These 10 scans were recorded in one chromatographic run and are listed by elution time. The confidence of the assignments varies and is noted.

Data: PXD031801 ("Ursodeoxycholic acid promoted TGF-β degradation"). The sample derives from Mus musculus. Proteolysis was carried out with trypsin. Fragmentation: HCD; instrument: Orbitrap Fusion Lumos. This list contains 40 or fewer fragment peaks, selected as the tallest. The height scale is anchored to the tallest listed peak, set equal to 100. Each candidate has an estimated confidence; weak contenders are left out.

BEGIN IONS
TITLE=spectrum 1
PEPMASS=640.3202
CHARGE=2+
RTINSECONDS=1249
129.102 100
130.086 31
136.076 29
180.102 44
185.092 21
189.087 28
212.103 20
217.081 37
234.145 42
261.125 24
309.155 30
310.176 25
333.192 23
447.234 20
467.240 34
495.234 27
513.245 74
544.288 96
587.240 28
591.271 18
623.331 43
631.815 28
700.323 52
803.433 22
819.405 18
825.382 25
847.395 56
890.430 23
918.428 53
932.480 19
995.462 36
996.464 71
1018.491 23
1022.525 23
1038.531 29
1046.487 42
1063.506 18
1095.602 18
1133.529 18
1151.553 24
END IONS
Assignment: AS[+27.9949]RDEIFAQSK (tentative, 60%); else [+27.9949]-ASRDEIFAQSK (doubtful, 15%)
The doubt is over which residue is modified.
Peaks accounted for, assuming the first: y1-H2O = 129.102; y1-NH3 = 130.086; y2 = 234.145; b5 = 587.240; b6 = 700.323; b7 = 847.395; a8 = 890.430; b8 = 918.428; a9 = 1018.491; b9 = 1046.487; b10 = 1133.529

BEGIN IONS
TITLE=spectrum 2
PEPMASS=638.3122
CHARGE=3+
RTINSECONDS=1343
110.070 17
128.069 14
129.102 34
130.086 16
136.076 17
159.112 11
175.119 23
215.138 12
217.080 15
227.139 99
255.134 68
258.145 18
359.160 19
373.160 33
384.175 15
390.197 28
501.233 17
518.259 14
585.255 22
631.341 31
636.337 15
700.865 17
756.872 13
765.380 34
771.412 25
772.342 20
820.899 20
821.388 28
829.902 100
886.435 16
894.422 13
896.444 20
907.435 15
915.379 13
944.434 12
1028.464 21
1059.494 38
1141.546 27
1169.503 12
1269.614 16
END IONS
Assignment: [+26.0157]-VEEEEERNQILQNEK (leaning, 70%)
Peaks accounted for: y1-H2O = 129.102; y1-NH3 = 130.086; a2 = 227.139; b2 = 255.134; y2-H2O = 258.145; b3 = 384.175; y3 = 390.197; y4-NH3 = 501.233; y4 = 518.259; b9(2+) = 585.255; y5 = 631.341; y10(2+) = 636.337; y11(2+) = 700.865; y12-NH3(2+) = 756.872; y12(2+) = 765.380; y13-H2O(2+) = 820.899; y13-NH3(2+) = 821.388; y13(2+) = 829.902; y14(2+) = 894.422; b9 = 1169.503

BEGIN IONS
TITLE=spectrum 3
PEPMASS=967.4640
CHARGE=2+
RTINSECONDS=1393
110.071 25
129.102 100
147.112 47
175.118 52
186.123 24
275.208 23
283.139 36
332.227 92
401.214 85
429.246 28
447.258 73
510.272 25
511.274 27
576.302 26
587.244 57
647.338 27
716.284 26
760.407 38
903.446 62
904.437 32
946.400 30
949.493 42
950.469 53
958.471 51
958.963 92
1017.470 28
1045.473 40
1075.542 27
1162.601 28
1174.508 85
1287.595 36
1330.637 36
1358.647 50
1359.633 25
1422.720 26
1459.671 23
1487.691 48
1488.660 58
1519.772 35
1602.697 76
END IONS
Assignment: EERGDEVMVELAEN[+0.9840]GKK (confident, 99%)
Peaks accounted for: y1-H2O = 129.102; y1 = 147.112; internal GK = 186.123; y2 = 275.208; y3 = 332.227; y4-H2O = 429.246; y4 = 447.258; y5 = 576.302; b5 = 587.244; y6 = 647.338; b6 = 716.284; b8 = 946.400; precursor-H2O(2+) = 958.471; precursor-NH3(2+) = 958.963; a9 = 1017.470; b9 = 1045.473; b10 = 1174.508; b11 = 1287.595; y12-NH3 = 1330.637; b12 = 1358.647; a13 = 1459.671; b13 = 1487.691; b14 = 1602.697

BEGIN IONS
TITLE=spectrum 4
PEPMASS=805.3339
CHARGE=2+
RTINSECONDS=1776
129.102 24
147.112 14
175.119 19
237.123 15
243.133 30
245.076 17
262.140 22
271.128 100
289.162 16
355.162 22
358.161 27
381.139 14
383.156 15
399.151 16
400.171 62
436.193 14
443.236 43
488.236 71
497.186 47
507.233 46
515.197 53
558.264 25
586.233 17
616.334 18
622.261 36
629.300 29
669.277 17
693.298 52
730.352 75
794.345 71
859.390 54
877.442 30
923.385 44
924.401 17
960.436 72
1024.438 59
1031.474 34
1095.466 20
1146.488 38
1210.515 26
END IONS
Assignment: [+27.9949]-ELEDATETADAM[+15.9949]NR (fairly confident, 90%)
Peaks accounted for: y1 = 175.119; a2 = 243.133; internal ED = 245.076; b2 = 271.128; y2 = 289.162; internal LED = 358.161; b3 = 400.171; y3 = 436.193; y4-CH4SO = 443.236; b4-H2O = 497.186; y4 = 507.233; b4 = 515.197; y5-CH4SO = 558.264; b5 = 586.233; y5 = 622.261; y6-CH4SO = 629.300; b6-H2O = 669.277; y6 = 693.298; y7 = 794.345; y8-CH4SO = 859.390; y8 = 923.385; y9-CH4SO = 960.436; y9 = 1024.438; y10-CH4SO = 1031.474; y10 = 1095.466

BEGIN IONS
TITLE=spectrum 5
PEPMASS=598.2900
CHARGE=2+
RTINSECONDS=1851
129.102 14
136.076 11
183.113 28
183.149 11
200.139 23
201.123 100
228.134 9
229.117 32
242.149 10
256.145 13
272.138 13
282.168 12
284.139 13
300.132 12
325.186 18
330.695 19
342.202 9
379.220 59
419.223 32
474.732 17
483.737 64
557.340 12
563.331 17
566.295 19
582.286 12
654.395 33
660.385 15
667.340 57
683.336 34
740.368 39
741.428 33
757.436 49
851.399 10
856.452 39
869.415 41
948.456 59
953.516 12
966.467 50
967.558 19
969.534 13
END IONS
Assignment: ASSPWTFGGGTK (fairly confident, 85%)
Specificity: one end was not made by the enzyme
Peaks accounted for: y1-H2O = 129.102; y5 = 419.223; y6 = 566.295; y7 = 667.340

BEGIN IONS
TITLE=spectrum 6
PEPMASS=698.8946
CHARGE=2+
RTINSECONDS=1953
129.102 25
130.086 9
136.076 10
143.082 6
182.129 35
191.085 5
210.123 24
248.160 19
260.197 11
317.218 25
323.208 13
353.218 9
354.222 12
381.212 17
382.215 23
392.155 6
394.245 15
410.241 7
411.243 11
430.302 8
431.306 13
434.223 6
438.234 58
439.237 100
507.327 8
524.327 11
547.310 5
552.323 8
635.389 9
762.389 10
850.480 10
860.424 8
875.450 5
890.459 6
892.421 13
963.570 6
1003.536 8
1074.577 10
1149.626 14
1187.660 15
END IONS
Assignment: no reliable match

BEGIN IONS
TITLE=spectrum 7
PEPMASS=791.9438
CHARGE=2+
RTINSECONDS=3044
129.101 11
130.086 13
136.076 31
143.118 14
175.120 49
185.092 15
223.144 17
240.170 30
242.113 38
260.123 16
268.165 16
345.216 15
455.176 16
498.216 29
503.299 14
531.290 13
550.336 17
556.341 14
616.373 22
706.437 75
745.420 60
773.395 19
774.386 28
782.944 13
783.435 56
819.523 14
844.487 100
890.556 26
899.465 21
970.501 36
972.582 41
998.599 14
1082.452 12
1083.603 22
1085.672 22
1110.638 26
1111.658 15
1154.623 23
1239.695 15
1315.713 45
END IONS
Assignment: [+26.0157]-QLDDLKVELSQLR (fairly confident, 85%)
Peaks accounted for: y1 = 175.120; a2 = 240.170; b2 = 268.165; b4 = 498.216; y4 = 503.299; y5 = 616.373; y6 = 745.420; precursor-H2O(2+) = 782.944; precursor-NH3(2+) = 783.435; y7 = 844.487; y8 = 972.582; y9 = 1085.672; y11 = 1315.713

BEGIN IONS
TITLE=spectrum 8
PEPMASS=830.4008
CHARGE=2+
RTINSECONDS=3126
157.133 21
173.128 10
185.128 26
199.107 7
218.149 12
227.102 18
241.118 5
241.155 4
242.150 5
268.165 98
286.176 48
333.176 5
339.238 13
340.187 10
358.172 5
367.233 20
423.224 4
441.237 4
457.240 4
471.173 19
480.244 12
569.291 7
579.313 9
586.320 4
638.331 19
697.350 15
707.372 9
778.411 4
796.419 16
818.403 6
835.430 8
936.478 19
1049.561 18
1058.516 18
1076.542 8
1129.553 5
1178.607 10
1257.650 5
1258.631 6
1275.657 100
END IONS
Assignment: [+26.0157]-VDDDLGTIESLEEAK (tentative, 40%)
Peaks accounted for: y2 = 218.149; b2 = 241.118; b4 = 471.173; y11-H2O(2+) = 586.320; y10-H2O = 1058.516; y10 = 1076.542

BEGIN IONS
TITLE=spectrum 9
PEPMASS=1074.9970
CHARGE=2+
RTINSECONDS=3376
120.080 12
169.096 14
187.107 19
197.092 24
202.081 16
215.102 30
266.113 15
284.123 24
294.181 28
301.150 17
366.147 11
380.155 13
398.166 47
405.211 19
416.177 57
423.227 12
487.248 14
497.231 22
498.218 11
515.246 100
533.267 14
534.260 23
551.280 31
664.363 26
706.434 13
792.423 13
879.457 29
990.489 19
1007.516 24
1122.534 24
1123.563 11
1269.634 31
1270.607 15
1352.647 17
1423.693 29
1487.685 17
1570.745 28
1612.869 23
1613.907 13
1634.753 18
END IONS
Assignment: [+42.0106]-ATSNVFAM[+15.9949]FDQSQIQEFK (fairly confident, 90%)
Peaks accounted for: imm(F) = 120.080; a2 = 187.107; b2-H2O = 197.092; internal SN = 202.081; b2 = 215.102; b3-H2O = 284.123; y2 = 294.181; internal SNV = 301.150; internal FAM[+15.9949] = 366.147; b4-H2O = 398.166; y3-H2O = 405.211; b4 = 416.177; y3 = 423.227; a5 = 487.248; b5-H2O = 497.231; b5-NH3 = 498.218; b5 = 515.246; y4-H2O = 533.267; y4-NH3 = 534.260; y4 = 551.280; y5 = 664.363; y6 = 792.423; y7 = 879.457; y8-NH3 = 990.489; y8 = 1007.516; y9 = 1122.534; y11-CH4SO = 1352.647; y12-CH4SO = 1423.693; y12 = 1487.685; y13-CH4SO = 1570.745; y13 = 1634.753

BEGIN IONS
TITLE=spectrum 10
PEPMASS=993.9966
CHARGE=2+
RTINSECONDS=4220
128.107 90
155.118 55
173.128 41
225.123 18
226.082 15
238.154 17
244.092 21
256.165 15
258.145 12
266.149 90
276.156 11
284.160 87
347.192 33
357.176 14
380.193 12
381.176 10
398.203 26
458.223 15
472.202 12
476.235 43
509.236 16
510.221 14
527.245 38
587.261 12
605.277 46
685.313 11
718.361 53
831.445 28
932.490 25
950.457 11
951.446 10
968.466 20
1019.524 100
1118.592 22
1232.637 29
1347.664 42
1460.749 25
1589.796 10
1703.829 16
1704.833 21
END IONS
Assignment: no confident match